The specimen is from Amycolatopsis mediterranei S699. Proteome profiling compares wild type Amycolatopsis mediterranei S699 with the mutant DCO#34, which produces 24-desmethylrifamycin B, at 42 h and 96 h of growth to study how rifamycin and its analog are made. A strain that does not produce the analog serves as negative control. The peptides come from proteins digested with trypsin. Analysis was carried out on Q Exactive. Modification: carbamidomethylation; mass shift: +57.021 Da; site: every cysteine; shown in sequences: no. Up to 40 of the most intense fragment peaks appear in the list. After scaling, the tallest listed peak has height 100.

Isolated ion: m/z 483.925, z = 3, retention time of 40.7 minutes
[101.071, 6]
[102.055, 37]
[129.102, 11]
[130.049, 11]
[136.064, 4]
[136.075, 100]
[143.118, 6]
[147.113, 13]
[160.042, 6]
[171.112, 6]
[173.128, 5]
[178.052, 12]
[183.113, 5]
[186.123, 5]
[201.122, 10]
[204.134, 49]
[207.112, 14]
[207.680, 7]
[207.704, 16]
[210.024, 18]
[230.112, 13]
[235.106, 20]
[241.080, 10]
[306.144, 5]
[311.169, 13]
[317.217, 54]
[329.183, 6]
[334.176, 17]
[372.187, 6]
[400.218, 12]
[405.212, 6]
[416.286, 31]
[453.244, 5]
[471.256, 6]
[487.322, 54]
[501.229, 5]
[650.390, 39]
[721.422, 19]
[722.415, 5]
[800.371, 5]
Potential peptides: {"VTQAAEEAYAVIGK": "99%"}
Molecular formula: C64H104N16O22; Calculated monoisotopic mass: 1448.7511 Da; Backbone bonds with an ion: 11 of 13; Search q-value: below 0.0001; From protein: DNA polymerase I (polA, A0A9R0P256); Position in protein: 547-560; Species: Amycolatopsis mediterranei
What each peak is: 136.075 Imm-Y, 487.322 y5, 317.217 y3, 204.134 y2, 650.390 y6, 102.055 Imm-E, 416.286 y4, 235.106 AY internal, 721.422 y7, 334.176 YAV internal, 207.112 AY-CO internal, 147.113 y1, 230.112 TQ internal, 311.169 b3-H2O, 400.218 b4, 129.102 y1-H2O, 201.122 b2, 171.112 AV internal, 143.118 AV-CO internal, 101.071 Imm-Q, 329.183 b3, 372.187 TQAA internal, 471.256 b5, 405.212 AYAV internal, 183.113 b2-H2O, 186.123 y2-H2O, 800.371 b8, 306.144 AYA internal, 453.244 b5-H2O, 173.128 a2